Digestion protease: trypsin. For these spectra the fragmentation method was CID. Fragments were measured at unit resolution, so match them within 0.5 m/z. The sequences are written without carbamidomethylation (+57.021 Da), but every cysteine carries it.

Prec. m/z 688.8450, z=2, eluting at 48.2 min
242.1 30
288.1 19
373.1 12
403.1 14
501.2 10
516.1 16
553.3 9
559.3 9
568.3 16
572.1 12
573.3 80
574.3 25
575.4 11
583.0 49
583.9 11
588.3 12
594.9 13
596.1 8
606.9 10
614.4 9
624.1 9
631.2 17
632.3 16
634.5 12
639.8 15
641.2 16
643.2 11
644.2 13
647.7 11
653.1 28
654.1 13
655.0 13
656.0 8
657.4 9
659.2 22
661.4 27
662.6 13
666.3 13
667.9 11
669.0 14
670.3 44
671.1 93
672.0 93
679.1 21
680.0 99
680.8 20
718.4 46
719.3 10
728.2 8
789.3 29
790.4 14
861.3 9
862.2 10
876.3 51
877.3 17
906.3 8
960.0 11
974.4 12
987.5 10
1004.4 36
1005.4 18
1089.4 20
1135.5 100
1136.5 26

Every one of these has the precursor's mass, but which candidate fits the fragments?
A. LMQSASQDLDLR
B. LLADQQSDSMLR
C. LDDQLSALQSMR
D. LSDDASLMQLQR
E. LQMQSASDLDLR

Candidate E, LQMQSASDLDLR. Per candidate, the matched b and y ions number 10 for A, 5 for B, 3 for C, 1 for D and 19 for E.

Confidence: very high
Fragment ions:
288.1  y2+
403.1  y3+
516.1  y4+
631.2  y5+
718.4  y6+
789.3  y7+
876.3  y8+
1004.4  y9+
1135.5  y10+
568.3  y10++
242.1  b2+
373.1  b3+
501.2  b4+
588.3  b5+
659.2  b6+
861.3  b8+
974.4  b9+
1089.4  b10+
641.2  b6-H2O+
680.0  prec-H2O++
719.3  y6+ isotope
790.4  y7+ isotope
877.3  y8+ isotope
1005.4  y9+ isotope
1136.5  y10+ isotope